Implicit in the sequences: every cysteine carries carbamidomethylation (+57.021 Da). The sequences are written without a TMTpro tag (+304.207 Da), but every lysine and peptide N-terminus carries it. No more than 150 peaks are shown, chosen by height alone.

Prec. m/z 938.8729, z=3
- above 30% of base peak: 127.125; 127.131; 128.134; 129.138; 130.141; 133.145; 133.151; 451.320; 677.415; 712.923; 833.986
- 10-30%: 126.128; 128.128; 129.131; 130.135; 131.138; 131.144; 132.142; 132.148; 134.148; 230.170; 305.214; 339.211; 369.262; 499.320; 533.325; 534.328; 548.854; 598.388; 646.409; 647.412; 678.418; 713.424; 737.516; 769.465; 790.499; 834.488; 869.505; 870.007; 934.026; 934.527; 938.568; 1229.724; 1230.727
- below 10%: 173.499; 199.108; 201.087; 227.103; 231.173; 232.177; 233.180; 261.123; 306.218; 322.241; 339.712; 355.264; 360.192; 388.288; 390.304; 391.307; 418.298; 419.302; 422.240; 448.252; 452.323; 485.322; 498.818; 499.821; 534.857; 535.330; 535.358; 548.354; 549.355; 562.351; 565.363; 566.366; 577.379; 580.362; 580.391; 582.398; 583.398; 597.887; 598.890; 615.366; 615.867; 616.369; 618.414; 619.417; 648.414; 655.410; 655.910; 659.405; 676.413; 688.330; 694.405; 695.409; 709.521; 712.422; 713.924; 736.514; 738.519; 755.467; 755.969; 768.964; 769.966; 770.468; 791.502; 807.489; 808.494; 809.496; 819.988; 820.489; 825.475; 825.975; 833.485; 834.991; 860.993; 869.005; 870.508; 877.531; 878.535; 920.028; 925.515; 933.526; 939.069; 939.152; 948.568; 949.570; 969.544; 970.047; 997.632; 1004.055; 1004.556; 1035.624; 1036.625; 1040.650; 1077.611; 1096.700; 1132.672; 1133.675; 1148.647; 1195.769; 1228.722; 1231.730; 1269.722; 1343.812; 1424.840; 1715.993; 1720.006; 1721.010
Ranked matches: {"KPYVVNDLEAEASLPEK": "99%"}
Intensity explained: 79% | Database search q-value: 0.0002 | Taxon: Rattus norvegicus | Observed mass: 2813.597 Da | Residues the ladder does not order: P2-Y3
Explained peaks: [(451.320, "y1"), (580.362, "y2"), (677.415, "y3"), (339.211, "y3^2+"), (790.499, "y4"), (877.531, "y5"), (948.568, "y6"), (1077.611, "y7"), (1148.647, "y8"), (737.516, "b1"), (369.262, "b1^2+"), (997.632, "b3"), (499.320, "b3^2+"), (1096.700, "b4"), (548.854, "b4^2+"), (1195.769, "b5"), (598.388, "b5^2+"), (655.410, "b6^2+"), (1424.840, "b7"), (712.923, "b7^2+"), (769.465, "b8^2+"), (833.986, "b9^2+"), (869.505, "b10^2+"), (934.026, "b11^2+"), (969.544, "b12^2+"), (562.351, "y2-H2O"), (659.405, "y3-H2O"), (646.409, "b6-H2O^2+"), (825.475, "b9-NH3^2+"), (1720.006, "b10-H2O"), (860.993, "b10-NH3^2+"), (925.515, "b11-NH3^2+"), (1004.055, "b13-H2O^2+"), (709.521, "a1"), (199.108, "int PE-CO"), (201.087, "int EA"), (227.103, "int PE"), (261.123, "int PY"), (360.192, "int PYV"), (688.330, "int PYVVND"), (305.214, "cleaved tag"), (126.128, "reporter"), (127.125, "reporter"), (127.131, "reporter"), (128.128, "reporter"), (128.134, "reporter"), (129.131, "reporter"), (129.138, "reporter"), (130.135, "reporter"), (130.141, "reporter"), (131.138, "reporter"), (131.144, "reporter"), (132.142, "reporter"), (132.148, "reporter"), (133.145, "reporter"), (133.151, "reporter"), (134.148, "reporter"), (306.218, "cleaved tag 13C"), (339.712, "y3^2+ 13C"), (452.323, "y1 13C"), (499.821, "b3^2+ 13C"), (549.355, "b4^2+ 13C"), (598.890, "b5^2+ 13C"), (655.910, "b6^2+ 13C"), (678.418, "y3 13C"), (713.424, "b7^2+ 13C"), (713.924, "b7^2+ 13C2"), (738.519, "b1 13C"), (769.966, "b8^2+ 13C"), (770.468, "b8^2+ 13C2"), (791.502, "y4 13C"), (825.975, "b9-NH3^2+ 13C"), (834.488, "b9^2+ 13C"), (834.991, "b9^2+ 13C2"), (870.007, "b10^2+ 13C"), (870.508, "b10^2+ 13C2"), (878.535, "y5 13C"), (934.527, "b11^2+ 13C"), (949.570, "y6 13C"), (970.047, "b12^2+ 13C"), (1004.556, "b13-H2O^2+ 13C"), (1721.010, "b10-H2O 13C")]

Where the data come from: The biological material was derived from Rattus norvegicus. Sample details: material: whole brain. Protein digestion was performed with trypsin. Acquired on Orbitrap Fusion with HCD.